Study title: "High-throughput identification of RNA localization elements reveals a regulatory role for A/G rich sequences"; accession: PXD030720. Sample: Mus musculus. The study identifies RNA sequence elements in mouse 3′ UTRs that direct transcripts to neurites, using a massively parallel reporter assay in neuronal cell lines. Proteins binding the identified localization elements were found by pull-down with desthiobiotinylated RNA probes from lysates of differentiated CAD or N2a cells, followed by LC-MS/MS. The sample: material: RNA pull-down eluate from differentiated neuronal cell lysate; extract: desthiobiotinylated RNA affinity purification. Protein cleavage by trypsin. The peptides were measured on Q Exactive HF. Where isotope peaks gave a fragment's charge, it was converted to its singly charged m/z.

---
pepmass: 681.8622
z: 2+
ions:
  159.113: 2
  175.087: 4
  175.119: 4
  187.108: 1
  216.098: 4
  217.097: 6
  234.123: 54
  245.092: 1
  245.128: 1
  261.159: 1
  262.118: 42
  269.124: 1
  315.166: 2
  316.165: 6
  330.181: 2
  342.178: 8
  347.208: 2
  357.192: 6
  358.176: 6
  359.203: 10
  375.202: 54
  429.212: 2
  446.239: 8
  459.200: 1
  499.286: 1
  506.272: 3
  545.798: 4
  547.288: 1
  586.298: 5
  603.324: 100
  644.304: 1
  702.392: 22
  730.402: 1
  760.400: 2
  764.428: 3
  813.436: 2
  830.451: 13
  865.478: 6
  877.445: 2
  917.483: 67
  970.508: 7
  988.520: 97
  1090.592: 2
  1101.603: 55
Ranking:
#1 NFLASQVPFPSR (confidence 99%)
Chemical formula: C63H95N17O17 | Theoretical neutral mass: 1361.7092 Da | Error: +0.5 ppm | Matched intensity: 93% | Cleavages seen: 9 of 11 | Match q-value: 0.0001 | Protein: 3-hydroxyacyl-CoA dehydrogenase type-2 (Hsd17b10, O08756) | Organism: Mus musculus | Neutral mass: 1361.710 Da | Residues whose order the peaks leave open: N1-F2, P10-S11
Peak annotations: 603.324 [y5], 988.520 [y9], 917.483 [y8], 1101.603 [y10], 375.202 [b3], 234.123 [a2], 262.118 [b2], 702.392 [y6], 830.451 [y7], 359.203 [y3], 446.239 [b4], 342.178 [y3-NH3], 970.508 [y9-H2O], 357.192 [b3-H2O], 358.176 [b3-NH3], 586.298 [y5-NH3], 175.119 [y1], 216.098 [SQ internal], 506.272 [y4], 429.212 [b4-NH3], 347.208 [a3], 760.400 [b7], 315.166 [SQV internal], 245.092 [b2-NH3], 644.304 [b6-NH3], 245.128 [PF internal], 261.159 [FL internal]